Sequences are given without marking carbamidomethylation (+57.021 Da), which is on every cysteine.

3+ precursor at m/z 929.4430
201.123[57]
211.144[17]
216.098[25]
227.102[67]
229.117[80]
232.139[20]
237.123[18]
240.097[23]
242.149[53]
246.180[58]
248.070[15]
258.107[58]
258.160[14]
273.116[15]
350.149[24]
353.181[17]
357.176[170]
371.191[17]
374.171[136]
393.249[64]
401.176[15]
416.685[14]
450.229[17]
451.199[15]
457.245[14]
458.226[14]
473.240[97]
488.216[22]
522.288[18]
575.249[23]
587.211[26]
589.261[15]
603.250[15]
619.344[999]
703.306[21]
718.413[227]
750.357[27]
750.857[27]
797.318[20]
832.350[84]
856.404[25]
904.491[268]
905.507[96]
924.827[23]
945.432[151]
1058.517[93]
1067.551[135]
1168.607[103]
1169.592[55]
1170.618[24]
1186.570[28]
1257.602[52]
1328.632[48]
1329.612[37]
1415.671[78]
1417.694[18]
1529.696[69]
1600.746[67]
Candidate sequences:
- VEQMSQELLQANSCTYWVPEFVK	99%
Modified residues: only the fixed ones; Formula: C124H188N30O39S2; Theoretical neutral mass: 2785.3091 Da; Matched intensity: 87%; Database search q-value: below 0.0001; Protein's organism: Nezara viridula; Neutral mass: 2785.307 Da
Ions assigned: 201.123: a2, 216.098: internal-SQ, 227.102: internal-PE, 229.117: b2, 240.097: internal-EQ-H2O, 242.149: internal-LQ, 246.180: y2, 248.070: internal-SC, 258.107: internal-EQ, 350.149: internal-YW, 353.181: internal-QEL-H2O, 357.176: b3, 371.191: internal-QEL, 374.171: internal-PEF, 393.249: y3, 401.176: internal-QANS, 451.199: internal-TYW, 458.226: internal-SQEL, 473.240: internal-VPEF, 488.216: b4, 522.288: y4, 575.249: b5, 619.344: y5, 703.306: b6, 718.413: y6, 832.350: b7, 904.491: y7, 945.432: b8, 1058.517: b9, 1067.551: y8, 1168.607: y9, 1186.570: b10, 1257.602: b11, 1328.632: y10, 1415.671: y11, 1529.696: y12, 1600.746: y13

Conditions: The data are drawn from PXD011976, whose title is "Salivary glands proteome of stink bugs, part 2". Sample from Nezara viridula. The sample: material: salivary glands; sex and stage: mature female; extract: soluble protein extract, trypsin digest. Digest: trypsin. Data acquired on Q Exactive Plus.